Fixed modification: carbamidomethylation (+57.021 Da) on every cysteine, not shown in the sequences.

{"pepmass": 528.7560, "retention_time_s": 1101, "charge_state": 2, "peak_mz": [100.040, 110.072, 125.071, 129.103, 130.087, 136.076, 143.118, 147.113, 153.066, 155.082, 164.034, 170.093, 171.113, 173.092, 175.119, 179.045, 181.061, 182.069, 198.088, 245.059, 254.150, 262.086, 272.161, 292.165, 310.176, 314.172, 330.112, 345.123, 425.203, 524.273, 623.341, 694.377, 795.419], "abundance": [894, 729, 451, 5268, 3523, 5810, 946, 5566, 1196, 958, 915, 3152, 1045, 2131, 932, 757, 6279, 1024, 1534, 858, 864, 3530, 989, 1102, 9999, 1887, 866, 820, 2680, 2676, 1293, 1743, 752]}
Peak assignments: 310.176 y2, 136.076 Y immonium, 147.113 y1, 129.103 y1-H2O, 262.086 b2, 130.087 y1-NH3, 425.203 y3, 524.273 y4, 173.092 TA internal, 314.172 VVD internal, 694.377 y6, 198.088 b2-CH4SO, 623.341 y5, 292.165 y2-H2O, 171.113 AV internal, 272.161 TAV internal, 155.082 TA-H2O internal, 143.118 AV-CO internal, 254.150 TAV-H2O internal, 245.059 b2-NH3, 345.123 b3-H2O, 795.419 y7
Matches: {"NM(+15.99)TAVVDYK": 0.99}
Mods: oxidation on M2 | Elemental formula: C45H73N11O16S | Calculated mass: 1055.4957 Da | Mass error: +1.6 ppm | Backbone bonds with an ion: 7 of 8 | Residues the ladder does not order: N1-M2

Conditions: Digest: trypsin. The mass spectrometer was Q Exactive.